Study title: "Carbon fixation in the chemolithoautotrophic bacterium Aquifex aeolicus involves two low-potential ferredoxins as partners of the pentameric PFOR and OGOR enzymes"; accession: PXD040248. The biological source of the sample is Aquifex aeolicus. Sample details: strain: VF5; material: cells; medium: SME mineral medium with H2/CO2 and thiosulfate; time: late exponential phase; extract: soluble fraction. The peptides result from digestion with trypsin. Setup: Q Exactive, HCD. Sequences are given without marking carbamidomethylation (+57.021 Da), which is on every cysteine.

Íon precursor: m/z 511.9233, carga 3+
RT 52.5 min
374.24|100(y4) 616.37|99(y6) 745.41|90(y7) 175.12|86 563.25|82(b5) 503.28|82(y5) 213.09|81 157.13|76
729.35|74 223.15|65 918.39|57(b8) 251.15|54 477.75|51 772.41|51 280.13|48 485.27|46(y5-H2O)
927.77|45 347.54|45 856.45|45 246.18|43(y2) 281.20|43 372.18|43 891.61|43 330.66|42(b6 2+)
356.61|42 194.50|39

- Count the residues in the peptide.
  14 residues in total.

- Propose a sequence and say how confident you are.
  M[+15.9949]KGETPEEIEGAVK (fairly confident, 90%)

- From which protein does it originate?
  Anthranilate phosphoribosyltransferase (trpD, O66576), residues 48 to 61.